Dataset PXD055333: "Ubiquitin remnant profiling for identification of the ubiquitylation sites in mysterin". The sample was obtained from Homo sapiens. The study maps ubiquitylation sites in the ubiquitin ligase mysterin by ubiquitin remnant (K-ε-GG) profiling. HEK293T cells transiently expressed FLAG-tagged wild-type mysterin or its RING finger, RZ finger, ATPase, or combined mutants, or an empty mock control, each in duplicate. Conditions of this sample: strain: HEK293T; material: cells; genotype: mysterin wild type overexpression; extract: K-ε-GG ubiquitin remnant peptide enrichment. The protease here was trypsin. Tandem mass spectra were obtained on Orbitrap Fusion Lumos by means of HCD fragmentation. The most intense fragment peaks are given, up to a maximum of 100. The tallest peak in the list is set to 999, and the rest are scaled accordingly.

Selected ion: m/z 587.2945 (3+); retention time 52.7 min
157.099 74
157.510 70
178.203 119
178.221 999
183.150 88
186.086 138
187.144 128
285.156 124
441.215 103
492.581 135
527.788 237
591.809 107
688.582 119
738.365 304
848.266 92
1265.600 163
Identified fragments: 186.09 (b2), 285.16 (b3), 492.58 (y12(3+)), 738.37 (y12(2+)), 1265.60 (y10)
Peptide: NAVPLGTTAK[+114.0429]EEMER
Posterior probability: 0.60
Other candidates: something unlisted 0.40